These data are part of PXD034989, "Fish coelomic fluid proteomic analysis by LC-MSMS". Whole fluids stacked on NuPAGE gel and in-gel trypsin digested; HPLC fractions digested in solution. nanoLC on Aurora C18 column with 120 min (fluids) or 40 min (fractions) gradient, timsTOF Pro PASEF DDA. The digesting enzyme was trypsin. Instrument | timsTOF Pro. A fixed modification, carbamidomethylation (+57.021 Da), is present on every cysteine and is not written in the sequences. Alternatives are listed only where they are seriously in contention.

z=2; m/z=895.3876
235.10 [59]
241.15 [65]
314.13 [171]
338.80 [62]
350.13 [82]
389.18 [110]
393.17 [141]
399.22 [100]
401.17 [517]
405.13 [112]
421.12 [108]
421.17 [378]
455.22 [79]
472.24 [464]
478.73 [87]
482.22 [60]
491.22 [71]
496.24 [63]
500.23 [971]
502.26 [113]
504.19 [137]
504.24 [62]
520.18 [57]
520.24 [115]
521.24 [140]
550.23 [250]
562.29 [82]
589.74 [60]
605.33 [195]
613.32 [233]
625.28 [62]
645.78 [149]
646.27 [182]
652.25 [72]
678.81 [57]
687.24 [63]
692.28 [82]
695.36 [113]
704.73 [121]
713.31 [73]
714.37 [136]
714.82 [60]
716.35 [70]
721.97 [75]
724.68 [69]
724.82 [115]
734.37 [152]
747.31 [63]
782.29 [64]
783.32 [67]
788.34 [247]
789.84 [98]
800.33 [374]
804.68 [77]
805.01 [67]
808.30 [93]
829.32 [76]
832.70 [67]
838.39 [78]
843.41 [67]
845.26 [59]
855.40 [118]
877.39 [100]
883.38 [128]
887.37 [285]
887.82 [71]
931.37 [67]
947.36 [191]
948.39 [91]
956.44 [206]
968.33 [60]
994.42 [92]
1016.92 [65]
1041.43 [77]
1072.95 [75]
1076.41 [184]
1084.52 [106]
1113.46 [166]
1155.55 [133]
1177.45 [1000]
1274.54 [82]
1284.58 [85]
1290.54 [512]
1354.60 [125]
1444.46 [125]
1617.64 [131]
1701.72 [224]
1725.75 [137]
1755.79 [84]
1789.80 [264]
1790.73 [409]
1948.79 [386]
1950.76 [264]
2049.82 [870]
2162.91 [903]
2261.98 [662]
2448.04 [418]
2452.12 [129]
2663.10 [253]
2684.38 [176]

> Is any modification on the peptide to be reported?
Yes: oxidation on M9.

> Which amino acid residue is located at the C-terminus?
Arginine, written R.

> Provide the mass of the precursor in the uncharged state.
1788.761 Da, the result of (m/z minus 1.00728) times 2.

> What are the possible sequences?
DVEGVITEM[Oxidation]SYQCSR (99%)

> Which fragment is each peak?
m/z 399.22: int EGVI
m/z 401.17: b4
m/z 472.24: a5
m/z 482.22: b5-H2O
m/z 500.23: b5
m/z 550.23: y4
m/z 613.32: b6
m/z 645.78: y10²⁺
m/z 713.31: y5
m/z 714.37: b7
m/z 714.82: y12-H2O²⁺
m/z 783.32: y6-NH3
m/z 788.34: y13²⁺
m/z 800.33: y6
m/z 843.41: b8
m/z 947.36: y7
m/z 1076.41: y8
m/z 1113.46: y9-CH4SO
m/z 1177.45: y9
m/z 1290.54: y10